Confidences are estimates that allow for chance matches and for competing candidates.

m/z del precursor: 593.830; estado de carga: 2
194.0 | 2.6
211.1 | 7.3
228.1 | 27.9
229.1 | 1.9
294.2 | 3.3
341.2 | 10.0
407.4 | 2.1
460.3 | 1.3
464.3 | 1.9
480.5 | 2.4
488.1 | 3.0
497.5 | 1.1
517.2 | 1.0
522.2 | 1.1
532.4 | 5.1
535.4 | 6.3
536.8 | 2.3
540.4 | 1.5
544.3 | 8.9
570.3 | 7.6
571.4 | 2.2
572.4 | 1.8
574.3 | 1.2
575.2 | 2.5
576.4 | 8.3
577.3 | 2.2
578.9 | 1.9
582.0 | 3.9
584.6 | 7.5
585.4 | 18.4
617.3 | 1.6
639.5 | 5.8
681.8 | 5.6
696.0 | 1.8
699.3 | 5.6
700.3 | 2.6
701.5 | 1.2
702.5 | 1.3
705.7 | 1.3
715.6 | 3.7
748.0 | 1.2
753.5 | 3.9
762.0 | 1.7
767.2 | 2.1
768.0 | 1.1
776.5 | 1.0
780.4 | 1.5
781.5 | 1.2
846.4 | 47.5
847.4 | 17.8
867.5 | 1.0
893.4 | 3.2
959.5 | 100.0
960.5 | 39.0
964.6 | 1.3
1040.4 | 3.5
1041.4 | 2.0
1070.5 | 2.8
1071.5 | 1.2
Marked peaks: 211.1 is b2-NH3, 228.1 is b2, 294.2 is y2, 341.2 is b3, 407.4 is y3, 544.3 is y8^2, 570.3 is y4, 571.4 is y4 isotope, 617.3 is b5, 699.3 is y5, 700.3 is y5 isotope, 846.4 is y6, 847.4 is y6 isotope, 893.4 is b7, 959.5 is y7, 960.5 is y7 isotope, 1040.4 is b8, 1041.4 is b8 isotope, 1070.5 is y8-NH3, 1071.5 is y8-NH3 isotope
First choice: VQIFEYLFK
Chance of being right: 0.99
Mods: none; Theoretical neutral mass: 1185.6434 Da; Intensity explained: 72%; Cleavages seen: 8 of 8; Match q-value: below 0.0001; Neutral mass: 1185.645 Da; Order not shown by the fragments: none

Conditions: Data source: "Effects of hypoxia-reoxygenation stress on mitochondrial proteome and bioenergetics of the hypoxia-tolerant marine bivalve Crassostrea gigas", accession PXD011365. Biological source: Magallana gigas. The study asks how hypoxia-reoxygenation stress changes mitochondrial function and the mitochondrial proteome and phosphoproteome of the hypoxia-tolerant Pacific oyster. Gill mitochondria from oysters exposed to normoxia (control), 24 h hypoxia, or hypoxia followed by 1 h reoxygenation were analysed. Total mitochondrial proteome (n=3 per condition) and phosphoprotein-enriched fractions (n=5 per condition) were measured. Sample conditions: material: gill mitochondria; extract: phosphoprotein-enriched mitochondrial proteins. The protease used was trypsin. Expect fragment mass errors of up to 0.5 m/z.